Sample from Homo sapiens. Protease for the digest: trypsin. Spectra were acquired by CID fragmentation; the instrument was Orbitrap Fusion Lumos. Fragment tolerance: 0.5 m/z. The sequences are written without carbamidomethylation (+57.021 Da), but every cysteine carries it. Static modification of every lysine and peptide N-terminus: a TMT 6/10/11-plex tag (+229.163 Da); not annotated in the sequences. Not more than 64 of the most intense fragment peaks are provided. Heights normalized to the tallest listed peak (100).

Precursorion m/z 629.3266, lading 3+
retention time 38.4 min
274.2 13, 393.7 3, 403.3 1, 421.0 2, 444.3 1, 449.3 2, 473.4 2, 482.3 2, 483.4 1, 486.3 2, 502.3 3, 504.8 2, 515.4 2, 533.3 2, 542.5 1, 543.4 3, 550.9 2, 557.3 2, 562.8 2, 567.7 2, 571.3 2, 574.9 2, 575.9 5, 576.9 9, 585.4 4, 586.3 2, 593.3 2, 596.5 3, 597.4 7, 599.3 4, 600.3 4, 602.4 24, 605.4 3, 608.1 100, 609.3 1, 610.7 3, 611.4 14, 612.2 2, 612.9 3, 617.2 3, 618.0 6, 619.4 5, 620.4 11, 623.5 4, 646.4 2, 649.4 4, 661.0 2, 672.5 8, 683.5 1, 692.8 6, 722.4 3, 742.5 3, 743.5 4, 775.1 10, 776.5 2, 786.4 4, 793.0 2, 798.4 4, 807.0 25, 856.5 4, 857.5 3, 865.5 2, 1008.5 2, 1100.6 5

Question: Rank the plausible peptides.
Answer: TLVEANNEHM(+15.99)VEVR (99%)

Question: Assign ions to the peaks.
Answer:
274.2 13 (y2), 393.7 3 (y6^2), 403.3 1 (?), 421.0 2 (?), 444.3 1 (?), 449.3 2 (?), 473.4 2 (?), 482.3 2 (?), 483.4 1 (?), 486.3 2 (b7^2), 502.3 3 (y4), 504.8 2 (?), 515.4 2 (?), 533.3 2 (?), 542.5 1 (?), 543.4 3 (b3), 550.9 2 (b8^2), 557.3 2 (?), 562.8 2 (?), 567.7 2 (?), 571.3 2 (?), 574.9 2 (?), 575.9 5 (?), 576.9 9 (?), 585.4 4 (?), 586.3 2 (?), 593.3 2 (?), 596.5 3 (?), 597.4 7 (?), 599.3 4 (?), 600.3 4 (?), 602.4 24 (?), 605.4 3 (?), 608.1 100 (y10^2), 609.3 1 (?), 610.7 3 (?), 611.4 14 (?), 612.2 2 (?), 612.9 3 (?), 617.2 3 (?), 618.0 6 (?), 619.4 5 (b9^2), 620.4 11 (?), 623.5 4 (?), 646.4 2 (?), 649.4 4 (y5), 661.0 2 (?), 672.5 8 (b4 or y11^2), 683.5 1 (?), 692.8 6 (?), 722.4 3 (?), 742.5 3 (b11^2), 743.5 4 (b5), 775.1 10 (?), 776.5 2 (?), 786.4 4 (y6), 793.0 2 (?), 798.4 4 (?), 807.0 25 (b12^2), 856.5 4 (b13^2), 857.5 3 (?), 865.5 2 (?), 1008.5 2 (?), 1100.6 5 (b8)

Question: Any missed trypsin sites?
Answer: None.